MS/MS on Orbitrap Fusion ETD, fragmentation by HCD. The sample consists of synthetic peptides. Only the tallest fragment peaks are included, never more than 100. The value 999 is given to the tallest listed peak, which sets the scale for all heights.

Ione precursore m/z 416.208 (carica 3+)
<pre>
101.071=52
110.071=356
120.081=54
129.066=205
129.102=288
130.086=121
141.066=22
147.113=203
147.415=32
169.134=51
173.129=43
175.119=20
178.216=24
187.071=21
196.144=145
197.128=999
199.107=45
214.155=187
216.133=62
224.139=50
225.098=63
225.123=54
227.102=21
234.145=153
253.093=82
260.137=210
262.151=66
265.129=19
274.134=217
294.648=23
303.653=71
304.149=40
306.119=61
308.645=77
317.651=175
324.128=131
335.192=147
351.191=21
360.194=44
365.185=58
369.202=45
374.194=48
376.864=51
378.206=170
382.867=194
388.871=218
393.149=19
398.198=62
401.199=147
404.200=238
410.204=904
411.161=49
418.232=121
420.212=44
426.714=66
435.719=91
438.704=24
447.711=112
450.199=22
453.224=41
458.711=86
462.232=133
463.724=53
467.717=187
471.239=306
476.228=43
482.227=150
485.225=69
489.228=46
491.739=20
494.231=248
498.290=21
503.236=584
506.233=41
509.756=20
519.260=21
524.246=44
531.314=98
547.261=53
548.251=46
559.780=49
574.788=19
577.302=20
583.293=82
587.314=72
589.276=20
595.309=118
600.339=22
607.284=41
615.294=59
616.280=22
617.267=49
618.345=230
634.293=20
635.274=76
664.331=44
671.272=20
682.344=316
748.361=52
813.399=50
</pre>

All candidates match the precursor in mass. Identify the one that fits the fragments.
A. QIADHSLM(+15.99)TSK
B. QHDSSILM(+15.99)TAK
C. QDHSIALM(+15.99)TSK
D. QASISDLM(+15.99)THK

The answer is A, QIADHSLM(+15.99)TSK.

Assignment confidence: very strong, 99%
Fragment annotation:
101.07  a1
110.07  imm H
129.10  y1-H2O
130.09  y1-NH3
147.11  y1
187.07  int. AD
214.16  a2
216.13  y2-H2O
224.14  b2-H2O
225.10  int. HS
225.12  b2-NH3
234.15  y2
253.09  int. DH
274.13  b5-H2O++
317.65  b6-H2O++
324.13  int. ADH
335.19  y3
374.19  b7-H2O++
378.21  y7-CH4SO++
401.20  y7-H2O++
410.20  y7++
411.16  int. ADHS
418.23  y4-CH4SO
435.72  y8-CH4SO++
447.71  b8-H2O++
458.71  y8-H2O++
467.72  y8++
471.24  y9-CH4SO++
482.23  y4
494.23  y9-H2O++
503.24  y9++
531.31  y5-CH4SO
547.26  b5-H2O
548.25  b5-NH3
559.78  y10++
577.30  y5-H2O
595.31  y5
618.35  y6-CH4SO
634.29  b6-H2O
635.27  b6-NH3
664.33  y6-H2O
682.34  y6
748.36  b7-NH3